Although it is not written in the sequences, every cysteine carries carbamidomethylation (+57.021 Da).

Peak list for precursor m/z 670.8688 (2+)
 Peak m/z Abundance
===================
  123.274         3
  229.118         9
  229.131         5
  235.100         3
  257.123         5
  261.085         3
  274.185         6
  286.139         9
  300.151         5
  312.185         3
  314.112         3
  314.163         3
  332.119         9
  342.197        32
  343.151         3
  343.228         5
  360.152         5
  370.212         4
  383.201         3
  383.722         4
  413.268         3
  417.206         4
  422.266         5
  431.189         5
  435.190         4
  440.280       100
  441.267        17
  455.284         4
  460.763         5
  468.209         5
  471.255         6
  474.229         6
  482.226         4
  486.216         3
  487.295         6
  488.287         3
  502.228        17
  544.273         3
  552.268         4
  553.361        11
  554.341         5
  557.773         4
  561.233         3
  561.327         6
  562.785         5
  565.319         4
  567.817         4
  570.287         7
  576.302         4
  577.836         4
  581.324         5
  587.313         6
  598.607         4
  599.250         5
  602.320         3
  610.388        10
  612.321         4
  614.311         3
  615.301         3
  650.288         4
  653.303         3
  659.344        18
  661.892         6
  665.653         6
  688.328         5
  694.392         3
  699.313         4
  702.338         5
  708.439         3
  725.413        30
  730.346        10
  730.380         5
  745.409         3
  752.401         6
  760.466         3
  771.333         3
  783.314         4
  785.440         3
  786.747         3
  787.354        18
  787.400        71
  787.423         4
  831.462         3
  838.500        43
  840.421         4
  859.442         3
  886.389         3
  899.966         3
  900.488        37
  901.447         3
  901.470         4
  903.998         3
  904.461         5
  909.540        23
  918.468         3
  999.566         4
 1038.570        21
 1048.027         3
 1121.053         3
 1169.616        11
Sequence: DILVIGAGDGGVVR
Posterior probability: 99%
Elemental formula: C58H101N17O19
Calculated mass: 1339.7460 Da
Matched intensity: 25%
Cleavages seen: 9 of 13
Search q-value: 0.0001
Precursor neutral mass: 1339.723 Da
Stretches of unproven order: D1-I2, G10-V12, V13-R14
Peak identities: y2 (274.185); y5 (487.295); y6 (602.320); y7 (659.344); y8 (730.380); y9 (787.400); y10 (900.488); y11 (999.566); b2 (229.118); b3 (342.197); b4 (441.267)
Probable co-eluting peptide: AVMEALDGLPPVK (2+), giving b5 (502.228); y6 (610.388); y7 (725.413); y8 (838.500); y9 (909.540); y10 (1038.570); y11 (1169.616)

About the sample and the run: The proteins had been digested by trypsin.